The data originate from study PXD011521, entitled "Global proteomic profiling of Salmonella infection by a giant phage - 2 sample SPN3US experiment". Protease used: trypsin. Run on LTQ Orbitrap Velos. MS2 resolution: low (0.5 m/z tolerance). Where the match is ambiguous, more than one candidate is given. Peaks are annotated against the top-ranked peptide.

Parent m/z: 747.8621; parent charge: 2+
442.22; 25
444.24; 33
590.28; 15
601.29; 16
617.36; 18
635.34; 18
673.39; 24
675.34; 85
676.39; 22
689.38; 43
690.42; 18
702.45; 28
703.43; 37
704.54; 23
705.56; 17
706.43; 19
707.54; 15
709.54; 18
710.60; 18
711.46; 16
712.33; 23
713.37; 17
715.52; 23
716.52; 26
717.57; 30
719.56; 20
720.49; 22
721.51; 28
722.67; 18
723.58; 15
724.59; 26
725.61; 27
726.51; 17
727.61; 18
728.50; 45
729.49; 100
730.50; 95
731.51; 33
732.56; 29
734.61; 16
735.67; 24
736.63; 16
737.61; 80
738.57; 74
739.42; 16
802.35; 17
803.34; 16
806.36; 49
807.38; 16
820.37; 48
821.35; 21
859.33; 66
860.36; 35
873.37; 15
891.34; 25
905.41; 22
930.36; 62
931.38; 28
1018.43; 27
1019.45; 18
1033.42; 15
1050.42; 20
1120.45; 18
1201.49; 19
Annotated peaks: 675.34 -> y7 | 806.36 -> y8 +M | 905.41 -> y9 +V | 1033.42 -> y10 +Q | 1120.45 -> y11 +S | 719.56 -> y14 2+ +AFV | 590.28 -> b6 | 689.38 -> b7 +V | 820.37 -> b8 +M | 444.24 -> b5-H2O | 802.35 -> b8-H2O | 676.39 -> y7 13C | 690.42 -> b7 13C | 807.38 -> y8 13C | 821.35 -> b8 13C
Leading candidate: GAFVSQVMPN[Deamidated]SSAAK, 0.80